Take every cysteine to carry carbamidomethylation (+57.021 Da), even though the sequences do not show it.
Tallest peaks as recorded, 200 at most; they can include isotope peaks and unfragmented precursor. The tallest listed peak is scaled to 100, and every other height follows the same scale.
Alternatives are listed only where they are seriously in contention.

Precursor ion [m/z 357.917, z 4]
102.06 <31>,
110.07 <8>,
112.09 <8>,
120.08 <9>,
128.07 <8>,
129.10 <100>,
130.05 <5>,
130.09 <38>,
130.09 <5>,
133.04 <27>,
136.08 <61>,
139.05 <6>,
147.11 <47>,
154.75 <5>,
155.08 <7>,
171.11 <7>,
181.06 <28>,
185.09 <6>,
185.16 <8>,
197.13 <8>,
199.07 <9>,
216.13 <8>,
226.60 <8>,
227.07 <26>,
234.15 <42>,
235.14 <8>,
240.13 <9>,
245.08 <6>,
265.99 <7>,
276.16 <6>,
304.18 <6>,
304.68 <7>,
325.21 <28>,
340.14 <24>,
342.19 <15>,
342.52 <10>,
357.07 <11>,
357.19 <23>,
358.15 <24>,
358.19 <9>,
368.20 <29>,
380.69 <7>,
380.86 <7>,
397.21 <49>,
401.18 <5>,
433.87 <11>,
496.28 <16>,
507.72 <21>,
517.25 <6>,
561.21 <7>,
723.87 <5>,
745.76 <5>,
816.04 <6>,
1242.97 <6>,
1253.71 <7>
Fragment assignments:
y1 +K 147.11
y2 +S 234.15
y3 +Y 397.21
y4 +V 496.28
y8+++ 342.19
y10+++ +DC 433.87
b2 +ED 245.08
b4 +CR 561.21
y1-H2O 129.10
y1-NH3 130.09
y2-H2O 216.13
y4-NH3++ 240.13
y5-NH3++ 304.18
y6-H2O++ 368.20
b2-H2O 227.07
b8-H2O++ 507.72
a1 102.06
internal RDE 401.18
imm(R-NH3) 112.09
imm(C(cam)) 133.04
imm(Y) 136.08
y8+++ 13C 342.52
Top hit: EDCRDEKVYSK
Estimated confidence: 99%
Bonds covered: 8 of 10; From protein: Protein-arginine deiminase type-2 (PADI2, Q9Y2J8); Residues: 165-175; Observed mass: 1427.639 Da

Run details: The sample was taken from Homo sapiens. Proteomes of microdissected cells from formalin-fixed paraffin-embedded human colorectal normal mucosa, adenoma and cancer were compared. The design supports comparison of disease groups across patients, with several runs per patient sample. The sample: material: colorectal tissue, microdissected cells (FFPE); clinical group: adenoma. Digestion of the proteins employed trypsin. Fragmentation technique: HCD.